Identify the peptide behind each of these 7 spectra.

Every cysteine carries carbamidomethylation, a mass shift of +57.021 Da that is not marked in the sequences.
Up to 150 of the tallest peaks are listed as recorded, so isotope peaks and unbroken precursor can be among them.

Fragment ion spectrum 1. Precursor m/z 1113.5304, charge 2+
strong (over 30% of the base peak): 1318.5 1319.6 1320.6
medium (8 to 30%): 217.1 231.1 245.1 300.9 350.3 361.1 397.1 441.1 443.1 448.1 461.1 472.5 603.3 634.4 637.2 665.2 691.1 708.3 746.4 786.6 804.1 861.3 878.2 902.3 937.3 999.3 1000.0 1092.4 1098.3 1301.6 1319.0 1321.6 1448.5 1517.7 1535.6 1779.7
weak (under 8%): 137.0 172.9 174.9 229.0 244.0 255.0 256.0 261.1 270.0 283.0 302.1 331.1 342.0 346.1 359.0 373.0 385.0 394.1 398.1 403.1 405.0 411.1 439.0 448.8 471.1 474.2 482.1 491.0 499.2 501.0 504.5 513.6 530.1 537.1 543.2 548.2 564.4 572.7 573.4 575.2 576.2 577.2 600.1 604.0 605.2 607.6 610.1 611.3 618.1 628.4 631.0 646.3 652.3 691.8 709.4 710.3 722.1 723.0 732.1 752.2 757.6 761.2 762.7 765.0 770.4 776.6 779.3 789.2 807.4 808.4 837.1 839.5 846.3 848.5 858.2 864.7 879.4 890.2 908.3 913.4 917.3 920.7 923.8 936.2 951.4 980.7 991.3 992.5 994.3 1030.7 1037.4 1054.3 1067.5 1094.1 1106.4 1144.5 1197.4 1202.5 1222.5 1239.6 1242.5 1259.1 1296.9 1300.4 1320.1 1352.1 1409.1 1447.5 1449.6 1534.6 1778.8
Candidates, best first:
#1 GAGDFPFSEPETLAVAEFWR (very high, 99%)
Calculated monoisotopic mass: 2225.0429 Da; Explained intensity: 22%; Backbone bonds with an ion: 11 of 19; From protein: Peptidase M14, carboxypeptidase A (Tery_2921, Q110I7); Residues: 234-253; Protein's organism: Trichodesmium erythraeum; Measured neutral mass: 2225.046 Da
Peak annotations: b4-H2O at 283.0 | b4 at 300.9 | y2 at 361.1 | b5 at 448.1 | y4 at 637.2 | y5 at 708.3 | y5 iso1 at 709.4 | b8-H2O at 761.2 | b8 at 779.3 | y6 at 807.4 | y7-NH3 at 861.3 | y7 at 878.2 | y7 iso1 at 879.4 | b9-H2O at 890.2 | b9 at 908.3 | y9 at 1092.4 | a11 at 1106.4 | y11-NH3 at 1301.6 | y11 at 1318.5 | y12 at 1447.5 | y13-NH3 at 1517.7 | y13 at 1534.6 | y15 at 1778.8

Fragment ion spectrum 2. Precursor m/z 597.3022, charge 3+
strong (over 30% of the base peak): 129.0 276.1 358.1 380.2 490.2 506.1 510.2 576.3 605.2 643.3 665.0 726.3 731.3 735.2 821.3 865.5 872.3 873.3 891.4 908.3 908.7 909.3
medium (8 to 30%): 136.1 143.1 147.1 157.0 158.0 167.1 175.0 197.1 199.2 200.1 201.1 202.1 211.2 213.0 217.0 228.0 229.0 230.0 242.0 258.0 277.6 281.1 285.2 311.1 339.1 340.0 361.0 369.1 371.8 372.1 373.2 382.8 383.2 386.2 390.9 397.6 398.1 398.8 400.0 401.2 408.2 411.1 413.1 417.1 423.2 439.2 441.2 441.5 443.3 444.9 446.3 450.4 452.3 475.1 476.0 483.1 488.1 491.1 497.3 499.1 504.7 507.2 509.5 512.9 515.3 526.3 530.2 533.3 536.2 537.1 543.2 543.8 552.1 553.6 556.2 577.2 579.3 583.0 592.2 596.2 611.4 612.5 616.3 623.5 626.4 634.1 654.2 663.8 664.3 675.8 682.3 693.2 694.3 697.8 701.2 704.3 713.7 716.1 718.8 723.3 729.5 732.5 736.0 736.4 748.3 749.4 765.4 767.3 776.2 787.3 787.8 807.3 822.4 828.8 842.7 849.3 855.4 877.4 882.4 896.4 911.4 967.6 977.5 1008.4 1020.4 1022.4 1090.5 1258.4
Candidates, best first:
#1 KIPLETTVSSEDSNNR (very high, 99%)
Calculated monoisotopic mass: 1788.8854 Da; Explained intensity: 15%; Backbone bonds with an ion: 8 of 15; From protein: Peptidase U32 (Tery_4496, Q10W92); Residues: 188-203; Protein's organism: Trichodesmium erythraeum; Measured neutral mass: 1788.885 Da
Peak annotations: y1-H2O at 157.0 | y1 at 175.0 | b4 at 452.3 | y4 at 490.2 | y5 at 605.2 | b6 at 682.3 | y13²⁺ at 726.3 | b7-H2O at 765.4 | y7 at 821.3 | y7 iso1 at 822.4 | b8 at 882.4 | y8 at 908.3

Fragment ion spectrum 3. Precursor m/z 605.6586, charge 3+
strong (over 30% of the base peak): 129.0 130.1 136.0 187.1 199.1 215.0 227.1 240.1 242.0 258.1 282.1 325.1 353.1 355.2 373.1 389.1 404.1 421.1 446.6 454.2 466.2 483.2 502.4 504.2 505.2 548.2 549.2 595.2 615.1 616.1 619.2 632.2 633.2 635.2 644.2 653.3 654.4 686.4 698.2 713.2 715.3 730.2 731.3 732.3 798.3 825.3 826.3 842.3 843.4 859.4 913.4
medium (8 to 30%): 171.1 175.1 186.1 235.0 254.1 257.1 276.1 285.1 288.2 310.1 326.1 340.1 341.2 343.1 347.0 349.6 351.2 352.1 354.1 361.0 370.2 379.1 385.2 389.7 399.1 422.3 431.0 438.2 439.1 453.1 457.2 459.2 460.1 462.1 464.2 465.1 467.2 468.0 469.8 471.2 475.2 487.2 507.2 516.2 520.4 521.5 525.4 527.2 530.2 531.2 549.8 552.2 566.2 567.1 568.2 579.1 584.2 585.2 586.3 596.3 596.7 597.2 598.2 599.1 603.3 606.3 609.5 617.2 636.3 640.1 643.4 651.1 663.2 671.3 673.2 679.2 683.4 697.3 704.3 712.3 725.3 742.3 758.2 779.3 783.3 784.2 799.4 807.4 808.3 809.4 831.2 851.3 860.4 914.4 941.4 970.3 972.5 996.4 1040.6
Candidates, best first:
#1 QQIITSATLQVQDNQK (very high, 99%)
Calculated monoisotopic mass: 1813.9534 Da; Explained intensity: 12%; Backbone bonds with an ion: 11 of 15; From protein: demethylphylloquinone reductase (Tery_3661, Q10YF1); Residues: 268-283; Protein's organism: Trichodesmium erythraeum; Measured neutral mass: 1813.954 Da
Peak annotations: b2 or y2-H2O at 257.1 | b3-H2O at 352.1 | b3 at 370.2 | y3 at 389.1 | b4 at 483.2 | y4-NH3 or y8²⁺ at 487.2 | y4 at 504.2 | b5-H2O at 566.2 | b5 at 584.2 | y5 at 632.2 | b6 at 671.3 | y6 at 731.3 | b7 at 742.3 | y7 at 859.4 | y8 at 972.5

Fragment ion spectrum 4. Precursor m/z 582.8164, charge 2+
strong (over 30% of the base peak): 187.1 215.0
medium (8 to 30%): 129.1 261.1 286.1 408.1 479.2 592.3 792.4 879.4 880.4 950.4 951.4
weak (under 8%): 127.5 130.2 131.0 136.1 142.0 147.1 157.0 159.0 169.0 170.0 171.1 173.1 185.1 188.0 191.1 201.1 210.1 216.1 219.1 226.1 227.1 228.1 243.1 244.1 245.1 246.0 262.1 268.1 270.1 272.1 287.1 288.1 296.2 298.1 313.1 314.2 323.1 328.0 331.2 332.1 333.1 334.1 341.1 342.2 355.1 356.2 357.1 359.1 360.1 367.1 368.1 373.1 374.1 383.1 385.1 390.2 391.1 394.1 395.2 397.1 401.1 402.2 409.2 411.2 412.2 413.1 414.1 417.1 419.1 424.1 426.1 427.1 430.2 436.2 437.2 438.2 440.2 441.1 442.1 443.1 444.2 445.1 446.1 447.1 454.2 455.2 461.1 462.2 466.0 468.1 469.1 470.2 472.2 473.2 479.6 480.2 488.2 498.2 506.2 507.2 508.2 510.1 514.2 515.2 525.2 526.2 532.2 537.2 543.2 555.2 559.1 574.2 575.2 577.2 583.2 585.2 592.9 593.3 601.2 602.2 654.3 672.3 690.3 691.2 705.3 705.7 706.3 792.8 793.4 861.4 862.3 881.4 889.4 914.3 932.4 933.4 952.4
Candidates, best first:
#1 DVASSILAFNK (very high, 99%)
Calculated monoisotopic mass: 1163.6186 Da; Explained intensity: 59%; Backbone bonds with an ion: 10 of 10; From protein: Sulfotransferase (Tery_1481, Q115Q4); Residues: 286-296; Protein's organism: Trichodesmium erythraeum; Measured neutral mass: 1163.618 Da
Peak annotations: y1-H2O at 129.1 | y1 at 147.1 | a2 at 187.1 | b2 at 215.0 | y2-NH3 at 244.1 | y2 at 261.1 | b3 at 286.1 | b4-H2O at 355.1 | b4-H2O iso1 at 356.2 | b4 at 373.1 | b4 iso1 at 374.1 | y3-NH3 at 391.1 | y3 at 408.1 | y3 iso1 at 409.2 | b5-H2O at 442.1 | b5-H2O iso1 at 443.1 | y4-NH3 at 462.2 | y4 at 479.2 | y10²⁺ at 525.2 | y5 at 592.3 | y6 at 705.3 | y7 at 792.4 | y8 at 879.4 | y8 iso1 at 880.4 | y9-H2O at 932.4 | y9 at 950.4 | y9 iso1 at 951.4

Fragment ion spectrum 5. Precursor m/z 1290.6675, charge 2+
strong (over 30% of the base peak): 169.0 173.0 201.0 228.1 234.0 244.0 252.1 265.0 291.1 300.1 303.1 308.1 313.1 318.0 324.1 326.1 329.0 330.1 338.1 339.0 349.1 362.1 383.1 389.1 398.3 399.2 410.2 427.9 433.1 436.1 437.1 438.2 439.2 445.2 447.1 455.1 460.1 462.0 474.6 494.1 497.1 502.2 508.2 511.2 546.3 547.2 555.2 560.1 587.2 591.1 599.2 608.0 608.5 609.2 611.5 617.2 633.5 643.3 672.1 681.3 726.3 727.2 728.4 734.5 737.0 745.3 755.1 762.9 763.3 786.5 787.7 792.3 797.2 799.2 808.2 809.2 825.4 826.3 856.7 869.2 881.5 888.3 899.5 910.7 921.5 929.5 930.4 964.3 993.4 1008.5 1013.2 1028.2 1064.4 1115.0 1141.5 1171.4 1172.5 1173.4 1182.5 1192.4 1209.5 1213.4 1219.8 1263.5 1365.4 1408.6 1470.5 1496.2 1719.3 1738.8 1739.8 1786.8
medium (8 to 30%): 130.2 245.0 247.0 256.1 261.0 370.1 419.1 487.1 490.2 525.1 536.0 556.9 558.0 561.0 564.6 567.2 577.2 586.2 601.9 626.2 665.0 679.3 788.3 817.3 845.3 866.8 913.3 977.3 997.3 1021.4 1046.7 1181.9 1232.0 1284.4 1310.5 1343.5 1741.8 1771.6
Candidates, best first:
#1 TAAYTTSFPVELQNQLAQALAAGSK (very high, 99%)
Calculated monoisotopic mass: 2579.3231 Da; Explained intensity: 16%; Backbone bonds with an ion: 13 of 24; From protein: UDP-N-acetylmuramoyl-L-alanyl-D-glutamate--2,6-diaminopimelate ligase (murE, Q10X66); Residues: 164-188; Protein's organism: Trichodesmium erythraeum; Measured neutral mass: 2579.320 Da
Peak annotations: b2 at 173.0 | y2 at 234.0 | b3 at 244.0 | y3 at 291.1 | y4 at 362.1 | b4-H2O at 389.1 | y5 at 433.1 | b5-H2O at 490.2 | b5 at 508.2 | y6 at 546.3 | y12-H2O²⁺ at 577.2 | y12²⁺ at 586.2 | b6-H2O at 591.1 | b6 at 609.2 | y7 at 617.2 | y8 at 745.3 | y10 at 929.5 | b10-H2O at 1021.4

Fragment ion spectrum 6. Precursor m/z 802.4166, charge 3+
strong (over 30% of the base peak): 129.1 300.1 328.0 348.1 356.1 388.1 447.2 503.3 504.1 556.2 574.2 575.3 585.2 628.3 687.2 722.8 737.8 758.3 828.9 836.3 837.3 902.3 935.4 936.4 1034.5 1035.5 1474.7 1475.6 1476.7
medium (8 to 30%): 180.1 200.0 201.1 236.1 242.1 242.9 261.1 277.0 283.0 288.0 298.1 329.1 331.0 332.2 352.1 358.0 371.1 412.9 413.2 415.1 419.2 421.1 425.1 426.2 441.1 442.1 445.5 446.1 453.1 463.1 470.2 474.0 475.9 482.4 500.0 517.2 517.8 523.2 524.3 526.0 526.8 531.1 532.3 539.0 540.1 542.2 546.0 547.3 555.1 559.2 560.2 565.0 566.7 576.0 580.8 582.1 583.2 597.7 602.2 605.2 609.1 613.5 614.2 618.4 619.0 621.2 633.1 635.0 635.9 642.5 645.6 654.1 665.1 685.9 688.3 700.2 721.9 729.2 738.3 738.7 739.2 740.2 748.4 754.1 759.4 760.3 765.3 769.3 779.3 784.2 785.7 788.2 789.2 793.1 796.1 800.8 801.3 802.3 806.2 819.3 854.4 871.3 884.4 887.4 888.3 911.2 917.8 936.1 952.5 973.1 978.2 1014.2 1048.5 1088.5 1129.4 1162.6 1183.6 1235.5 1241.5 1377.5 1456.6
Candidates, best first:
#1 INQNFNSIPDDLFEAIADLKK (very high, 99%)
Calculated monoisotopic mass: 2404.2274 Da; Explained intensity: 17%; Backbone bonds with an ion: 10 of 20; From protein: Quinolinate synthase (nadA, Q112B6); Residues: 8-28; Protein's organism: Trichodesmium erythraeum; Measured neutral mass: 2404.228 Da
Peak annotations: a2 at 200.0 | a3 at 328.0 | b3 at 356.1 | y3 at 388.1 | b4-NH3 at 453.1 | b4 at 470.2 | y4 at 503.3 | y5 at 574.2 | y5 iso1 at 575.3 | y6 at 687.2 | y6 iso1 at 688.3 | y13²⁺ at 737.8 | y7 at 758.3 | y7 iso1 at 759.4 | y8 at 887.4 | y9 at 1034.5 | y13 at 1474.7

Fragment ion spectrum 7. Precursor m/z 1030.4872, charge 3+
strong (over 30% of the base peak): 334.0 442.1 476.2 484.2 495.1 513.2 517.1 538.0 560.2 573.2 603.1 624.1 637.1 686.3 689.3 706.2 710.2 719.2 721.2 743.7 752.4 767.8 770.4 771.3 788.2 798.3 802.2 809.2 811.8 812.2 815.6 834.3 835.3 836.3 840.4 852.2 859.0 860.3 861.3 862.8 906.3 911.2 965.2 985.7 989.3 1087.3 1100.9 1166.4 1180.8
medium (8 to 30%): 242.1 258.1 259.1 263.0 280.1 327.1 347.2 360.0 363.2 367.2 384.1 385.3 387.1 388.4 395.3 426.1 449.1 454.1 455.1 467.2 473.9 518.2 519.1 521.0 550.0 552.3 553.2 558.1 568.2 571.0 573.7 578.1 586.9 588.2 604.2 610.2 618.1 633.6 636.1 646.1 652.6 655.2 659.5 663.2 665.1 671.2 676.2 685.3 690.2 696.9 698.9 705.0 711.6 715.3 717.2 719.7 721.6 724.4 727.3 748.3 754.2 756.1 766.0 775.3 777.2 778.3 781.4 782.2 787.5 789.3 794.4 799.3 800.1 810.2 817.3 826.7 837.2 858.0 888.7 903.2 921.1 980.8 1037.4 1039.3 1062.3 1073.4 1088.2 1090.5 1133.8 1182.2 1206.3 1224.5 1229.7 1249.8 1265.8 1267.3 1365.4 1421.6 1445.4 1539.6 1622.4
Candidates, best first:
#1 KM(ox)TVTEQPGSCDSLAAEVGGYFDAVVAAIS (high, 90%)
Calculated monoisotopic mass: 3088.4369 Da; Explained intensity: 9%; Backbone bonds with an ion: 8 of 29; From protein: Phycobilisome protein (Tery_0984, Q117G0); Residues: 150-179; Protein's organism: Trichodesmium erythraeum; Measured neutral mass: 3088.440 Da
Peak annotations: b2-H2O at 258.1 | b2-NH3 at 259.1 | b4 at 476.2 | b6 at 706.2 | b13²⁺ at 719.2 | b15²⁺ at 811.8 | b7 at 834.3 | b17²⁺ at 911.2 | b19²⁺ at 989.3 | b26²⁺ at 1365.4

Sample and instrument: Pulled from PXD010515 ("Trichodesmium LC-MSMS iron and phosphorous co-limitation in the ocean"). The sample derives from Trichodesmium erythraeum IMS101. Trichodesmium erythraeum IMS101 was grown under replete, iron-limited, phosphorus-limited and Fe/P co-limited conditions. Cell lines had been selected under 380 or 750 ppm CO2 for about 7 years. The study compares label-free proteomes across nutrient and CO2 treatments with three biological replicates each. The sample: strain: IMS101. Enzyme used for proteolysis: trypsin. The data come from Orbitrap Fusion. MS2 resolution: low (0.5 m/z tolerance).